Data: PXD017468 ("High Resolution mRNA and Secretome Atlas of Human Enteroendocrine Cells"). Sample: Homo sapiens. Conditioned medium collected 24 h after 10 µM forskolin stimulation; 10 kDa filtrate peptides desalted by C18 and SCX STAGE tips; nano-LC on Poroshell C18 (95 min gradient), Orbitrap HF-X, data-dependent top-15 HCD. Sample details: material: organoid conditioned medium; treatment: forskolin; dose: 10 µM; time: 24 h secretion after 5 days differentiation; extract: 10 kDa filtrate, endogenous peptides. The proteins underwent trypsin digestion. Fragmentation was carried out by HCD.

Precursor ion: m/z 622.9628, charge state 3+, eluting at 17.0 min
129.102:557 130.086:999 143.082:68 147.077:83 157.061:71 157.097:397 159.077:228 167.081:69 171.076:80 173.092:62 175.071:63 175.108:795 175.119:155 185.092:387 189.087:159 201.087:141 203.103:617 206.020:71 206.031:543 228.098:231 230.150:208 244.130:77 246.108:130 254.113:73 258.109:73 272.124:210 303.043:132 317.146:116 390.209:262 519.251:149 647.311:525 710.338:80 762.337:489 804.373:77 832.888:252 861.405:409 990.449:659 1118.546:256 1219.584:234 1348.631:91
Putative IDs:
- TTSSAAETKEVDQESQR	0.99
Modified residues: none | Calculated mass: 1865.8603 Da | Precursor error: +3.4 ppm | Protein: Beta-1,3-galactosyltransferase 5 (B3GALT5, Q9Y2C3) | Protein's organism: Homo sapiens | Precursor neutral mass: 1865.867 Da
Peaks accounted for: 143.082: internal AA | 147.077: internal SS-CO | 157.061: internal SS-H2O | 159.077: internal SA | 171.076: internal TS-H2O | 173.092: internal AE-CO | 175.071: internal SS | 175.108: a2+ | 175.119: y1+ | 185.092: b2-H2O+ | 189.087: internal TS | 201.087: internal AE | 203.103: b2+ | 228.098: internal SSA-H2O | 230.150: internal TK | 246.108: internal SSA | 258.109: internal QE | 272.124: b3-H2O+ | 317.146: internal SSAA | 390.209: y3+ | 647.311: y5+ | 710.338: y12++ | 762.337: y6+ | 832.888: y15++ | 861.405: y7+ | 990.449: y8+ | 1118.546: y9+ | 1219.584: y10+ | 1348.631: b13+